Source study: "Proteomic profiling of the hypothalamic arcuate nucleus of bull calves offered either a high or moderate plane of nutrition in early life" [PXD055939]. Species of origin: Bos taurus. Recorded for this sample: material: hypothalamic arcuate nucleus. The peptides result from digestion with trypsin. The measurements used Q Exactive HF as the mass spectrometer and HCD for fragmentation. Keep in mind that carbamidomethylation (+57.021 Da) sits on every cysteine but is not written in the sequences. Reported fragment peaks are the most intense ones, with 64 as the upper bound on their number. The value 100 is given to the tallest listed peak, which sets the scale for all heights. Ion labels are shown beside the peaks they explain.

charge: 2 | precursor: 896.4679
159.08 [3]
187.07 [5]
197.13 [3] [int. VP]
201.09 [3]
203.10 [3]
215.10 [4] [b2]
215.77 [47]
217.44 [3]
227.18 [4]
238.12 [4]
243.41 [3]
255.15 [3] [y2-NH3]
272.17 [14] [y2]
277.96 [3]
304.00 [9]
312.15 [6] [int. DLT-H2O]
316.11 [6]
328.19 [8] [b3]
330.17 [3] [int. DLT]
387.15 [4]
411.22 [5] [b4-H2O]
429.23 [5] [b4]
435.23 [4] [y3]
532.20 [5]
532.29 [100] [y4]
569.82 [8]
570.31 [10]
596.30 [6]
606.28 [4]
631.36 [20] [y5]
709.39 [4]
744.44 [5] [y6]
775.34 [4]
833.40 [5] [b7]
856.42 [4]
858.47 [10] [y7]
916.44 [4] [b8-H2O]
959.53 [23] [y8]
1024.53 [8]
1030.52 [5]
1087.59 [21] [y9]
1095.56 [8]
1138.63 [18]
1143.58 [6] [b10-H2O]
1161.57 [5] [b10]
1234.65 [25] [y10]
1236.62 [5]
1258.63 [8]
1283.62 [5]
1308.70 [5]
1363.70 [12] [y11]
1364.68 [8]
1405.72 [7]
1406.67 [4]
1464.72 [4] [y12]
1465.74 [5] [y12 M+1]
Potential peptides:
  VDLTEFQTNLVPYPR [99%]
Formula: C82H126N20O25
Calculated monoisotopic mass: 1790.9203 Da
Cleavages seen: 12 of 14
Measured neutral mass: 1790.921 Da
Termini: one end was not made by the enzyme
Residues the ladder does not order: V1-D2, P14-R15